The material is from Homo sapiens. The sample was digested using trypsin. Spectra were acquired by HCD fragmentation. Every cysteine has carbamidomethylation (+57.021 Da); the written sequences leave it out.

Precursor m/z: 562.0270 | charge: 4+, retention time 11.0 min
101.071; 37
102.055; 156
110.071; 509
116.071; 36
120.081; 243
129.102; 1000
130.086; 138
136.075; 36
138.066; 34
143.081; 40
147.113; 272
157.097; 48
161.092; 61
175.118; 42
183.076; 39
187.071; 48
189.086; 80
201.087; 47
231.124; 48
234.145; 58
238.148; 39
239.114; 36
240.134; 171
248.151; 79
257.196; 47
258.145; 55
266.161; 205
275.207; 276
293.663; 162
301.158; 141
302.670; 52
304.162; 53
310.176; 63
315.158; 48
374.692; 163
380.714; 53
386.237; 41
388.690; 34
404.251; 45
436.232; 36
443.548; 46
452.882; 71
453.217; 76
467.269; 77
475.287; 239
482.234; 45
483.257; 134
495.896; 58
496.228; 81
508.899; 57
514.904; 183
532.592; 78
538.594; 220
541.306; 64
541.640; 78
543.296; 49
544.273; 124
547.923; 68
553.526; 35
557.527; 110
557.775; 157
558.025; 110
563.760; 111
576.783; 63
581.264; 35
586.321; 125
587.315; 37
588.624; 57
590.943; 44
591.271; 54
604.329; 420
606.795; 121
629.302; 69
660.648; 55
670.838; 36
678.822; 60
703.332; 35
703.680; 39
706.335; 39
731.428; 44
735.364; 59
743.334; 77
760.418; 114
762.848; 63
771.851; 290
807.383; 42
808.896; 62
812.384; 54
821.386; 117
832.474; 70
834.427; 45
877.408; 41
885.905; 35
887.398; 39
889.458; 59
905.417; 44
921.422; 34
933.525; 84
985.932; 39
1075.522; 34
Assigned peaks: 102.055 -> imm. E | 110.071 -> imm. H | 120.081 -> imm. F | 129.102 -> y1-18 | 130.086 -> y1-17 | 147.113 -> y1 | 157.097 -> int(GV) | 183.076 -> int(EA-18) | 187.071 -> int(GE) | 201.087 -> int(EA) | 238.148 -> y4^2 | 240.134 -> int(EK-18) | 248.151 -> b2-18 | 257.196 -> y2-18 | 258.145 -> int(EK) | 266.161 -> b2 | 275.207 -> y2 | 293.663 -> y5-18^2 | 302.670 -> y5^2 | 315.158 -> b5^2 | 380.714 -> y7^2 | 386.237 -> y3-18 | 388.690 -> b6^2 | 404.251 -> y3 | 436.232 -> y8-18^2 | 452.882 -> b11^3 | 453.217 -> b7^2 | 475.287 -> y4 | 482.234 -> b4 | 495.896 -> b12^3 | 496.228 -> b12^3 iso1 | 514.904 -> b13^3 | 547.923 -> b14^3 | 557.527 -> precursor-18^4 | 557.775 -> precursor-17^4 | 558.025 -> precursor-17^4 iso1 | 576.783 -> b9-18^2 | 586.321 -> y5-18 | 588.624 -> y15^3 | 590.943 -> b15^3 | 604.329 -> y5 | 606.795 -> y11^2 | 629.302 -> b5 | 660.648 -> y17^3 | 670.838 -> y12^2 | 678.822 -> b11^2 | 735.364 -> y13^2 | 743.334 -> b12^2 | 760.418 -> y7 | 762.848 -> b13-18^2 | 771.851 -> b13^2 | 808.896 -> y14^2 | 812.384 -> b14-18^2 | 821.386 -> b14^2 | 885.905 -> b15^2 | 887.398 -> b7-18 | 889.458 -> y8 | 905.417 -> b7 | 921.422 -> b16^2 | 1075.522 -> y10
Best match: HKSEFFEKHGEEGVEAEKK
ID confidence: 99%
Also possible: none
Modified residues: none | Calculated mass: 2244.0811 Da | Species: Homo sapiens